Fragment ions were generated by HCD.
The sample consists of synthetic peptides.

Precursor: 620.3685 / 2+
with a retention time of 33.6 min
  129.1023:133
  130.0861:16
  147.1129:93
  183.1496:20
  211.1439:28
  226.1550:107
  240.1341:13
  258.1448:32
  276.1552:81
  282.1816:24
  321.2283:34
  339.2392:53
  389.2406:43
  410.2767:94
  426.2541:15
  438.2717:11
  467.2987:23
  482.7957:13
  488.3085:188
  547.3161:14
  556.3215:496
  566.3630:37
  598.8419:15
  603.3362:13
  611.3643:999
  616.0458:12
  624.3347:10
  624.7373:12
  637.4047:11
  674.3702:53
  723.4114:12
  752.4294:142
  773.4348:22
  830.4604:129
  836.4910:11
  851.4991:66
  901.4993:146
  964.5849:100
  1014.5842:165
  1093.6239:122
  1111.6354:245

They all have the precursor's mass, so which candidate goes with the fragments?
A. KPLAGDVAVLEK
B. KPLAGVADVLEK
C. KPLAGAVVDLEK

B, peptide KPLAGVADVLEK.

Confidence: almost certain
Assignments: parent-H2O^2+ = 611.3643, y11^2+ = 556.3215, y11 = 1111.6354, y4 = 488.3085, y10 = 1014.5842, y9 = 901.4993, b8 = 752.4294, y1-H2O = 129.1023, y8 = 830.4604, b11 = 1093.6239, b2 = 226.1550, b10 = 964.5849, b4 = 410.2767, y1 = 147.1129, y2 = 276.1552, b9 = 851.4991, y6 = 674.3702, b3 = 339.2392, y3 = 389.2406, b6 = 566.3630, b3-H2O = 321.2283, y2-H2O = 258.1448, PL internal = 211.1439, PLA internal = 282.1816, b5 = 467.2987, y7 = 773.4348, PL-CO internal = 183.1496, y1-NH3 = 130.0861, b9^2+ = 426.2541, b11^2+ = 547.3161, b10^2+ = 482.7957, y5 = 603.3362, b7 = 637.4047, PLAGV internal = 438.2717